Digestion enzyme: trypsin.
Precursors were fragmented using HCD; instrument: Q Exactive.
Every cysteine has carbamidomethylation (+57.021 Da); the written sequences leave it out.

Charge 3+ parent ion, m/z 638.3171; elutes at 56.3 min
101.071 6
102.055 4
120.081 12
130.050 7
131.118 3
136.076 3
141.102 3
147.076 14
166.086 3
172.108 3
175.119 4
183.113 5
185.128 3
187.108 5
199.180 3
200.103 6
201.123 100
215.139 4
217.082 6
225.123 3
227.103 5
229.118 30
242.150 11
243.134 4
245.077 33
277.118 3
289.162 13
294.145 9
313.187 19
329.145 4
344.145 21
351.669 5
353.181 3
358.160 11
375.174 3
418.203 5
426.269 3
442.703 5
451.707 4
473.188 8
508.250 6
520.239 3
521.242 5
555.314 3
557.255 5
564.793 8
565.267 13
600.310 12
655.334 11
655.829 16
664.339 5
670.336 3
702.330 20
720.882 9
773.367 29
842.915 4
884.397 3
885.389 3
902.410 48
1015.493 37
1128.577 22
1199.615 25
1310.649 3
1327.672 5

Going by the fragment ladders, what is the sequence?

Precursor m/z = 638.3171, charge = 3+, neutral mass = 1911.929 Da.

y ions: C-terminus first, starting mass water plus a proton (19.018):
y1 175.119: +156.101 = R
y2 289.162: +114.043 = N
y3 418.203: +129.041 = E
y4 565.267: +147.064 = F
y5 702.330: +137.063 = H
y6 773.367: +71.037 = A
y7 902.410: +129.043 = E
y8 1015.493: +113.083 = L/I
y9 1128.577: +113.084 = L/I
y10 1199.615: +71.038 = A
y11 1327.672: +128.057 = Q
Final y -> MH+: 585.26 = an unassigned stretch

b series, N-terminal end first, starting from the mass of a proton (1.007):
b2 229.118: +228.111 = a gap (could be D + L/I, or E + V, or M + P, in either order)
b3 344.145: +115.027 = perhaps D
b4 473.188: +129.043 = E

Joining the ladders at b 473.188 and y 1327.672: 113.08 = L/I

Putting the steps together: (228.111 Da)(115.027 Da)ELQALLEAHFENR. This is not a full sequence. L = Leu or Ile.

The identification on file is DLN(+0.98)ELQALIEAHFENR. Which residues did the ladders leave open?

DL accounts for the 228.111 gap (calc. 228.111).
N(+0.98) accounts for the 115.027 gap (calc. 115.027).
Calculated mass 1911.933 Da; observed 1911.929 Da.

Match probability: 99%
Ion assignments:
* 201.123 = a2
* 902.410 = y7
* 1015.493 = y8
* 245.077 = N(+0.98)E internal
* 229.118 = b2
* 773.367 = y6
* 1199.615 = y10
* 1128.577 = y9
* 344.145 = b3
* 702.330 = y5
* 313.187 = LQA internal
* 655.829 = y11-NH3++
* 565.267 = y4
* 289.162 = y2
* 120.081 = F immonium
* 600.310 = y10++
* 655.334 = y11-H2O++
* 242.150 = LQ internal
* 358.160 = LN(+0.98)E internal
* 720.882 = y12++
* 564.793 = y9++
* 473.188 = b4
* 200.103 = QA internal
* 217.082 = N(+0.98)E-CO internal
* 101.071 = Q immonium
* 508.250 = y8++
* 664.339 = y11++
* 418.203 = y3
* 351.669 = y5++
* 442.703 = y7-H2O++
* 1327.672 = y11
* 451.707 = y7++
* 215.139 = EL-CO internal
* 175.119 = y1
* 243.134 = EL internal
* 842.915 = y14++
* 102.055 = E immonium
* 172.108 = QA-CO internal
* 185.128 = AL internal
* 426.269 = LQAL internal
* 885.389 = y7-NH3
* 1310.649 = y11-NH3
* 884.397 = y7-H2O
* 277.118 = FE internal
* 225.123 = EL-H2O internal